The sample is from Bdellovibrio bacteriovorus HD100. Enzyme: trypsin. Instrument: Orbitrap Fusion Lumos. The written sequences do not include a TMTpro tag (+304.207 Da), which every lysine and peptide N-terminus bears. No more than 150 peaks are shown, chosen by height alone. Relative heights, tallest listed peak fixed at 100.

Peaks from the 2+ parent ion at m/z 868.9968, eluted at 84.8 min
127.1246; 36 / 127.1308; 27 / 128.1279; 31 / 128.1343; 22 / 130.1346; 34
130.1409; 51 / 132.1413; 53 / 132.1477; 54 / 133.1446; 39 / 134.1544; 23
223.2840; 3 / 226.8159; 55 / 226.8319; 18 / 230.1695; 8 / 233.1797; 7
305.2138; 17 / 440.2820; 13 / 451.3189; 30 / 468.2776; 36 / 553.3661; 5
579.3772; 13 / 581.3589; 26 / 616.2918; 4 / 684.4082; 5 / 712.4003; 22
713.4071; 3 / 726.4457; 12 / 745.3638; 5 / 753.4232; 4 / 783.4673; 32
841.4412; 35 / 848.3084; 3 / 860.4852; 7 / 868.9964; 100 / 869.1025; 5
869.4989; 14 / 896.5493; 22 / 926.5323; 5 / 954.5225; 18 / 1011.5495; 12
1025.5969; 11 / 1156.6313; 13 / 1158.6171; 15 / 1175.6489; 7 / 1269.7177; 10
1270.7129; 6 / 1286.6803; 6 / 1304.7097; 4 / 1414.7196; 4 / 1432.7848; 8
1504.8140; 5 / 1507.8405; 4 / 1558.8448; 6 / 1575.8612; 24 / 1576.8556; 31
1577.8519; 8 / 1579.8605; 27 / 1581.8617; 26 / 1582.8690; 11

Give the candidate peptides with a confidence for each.
YLMELGFQK
Estimated probability: 0.99
Next best: -

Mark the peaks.
451.32 = y1 | 579.38 = y2 | 726.45 = y3 | 783.47 = y4 | 896.55 = y5 | 1025.60 = y6 | 1156.63 = y7 | 1269.72 = y8 | 468.28 = b1 | 581.36 = b2 | 712.40 = b3 | 841.44 = b4 | 954.52 = b5 | 1011.55 = b6 | 1158.62 = b7 | 1286.68 = b8 | 440.28 = a1 | 553.37 = a2 | 684.41 = a3 | 926.53 = a5 | 860.49 = precursor-NH3++ | 869.00 = precursor++ | 305.21 = tag ion | 127.12 = reporter | 127.13 = reporter | 128.13 = reporter | 128.13 = reporter | 130.13 = reporter | 130.14 = reporter | 132.14 = reporter | 132.15 = reporter | 133.14 = reporter | 134.15 = reporter | 713.41 = b3 13C | 869.50 = precursor++ 13C | 1270.71 = y8 13C

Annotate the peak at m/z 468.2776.
The ion b1 gives the peak at m/z 468.2776; it corresponds to the first residue (Y), charge 1+.

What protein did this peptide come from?
HTH lysR-type domain-containing protein (Bd0421, Q6MQN9), residues 157 to 165.

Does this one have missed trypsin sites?
The peptide contains none.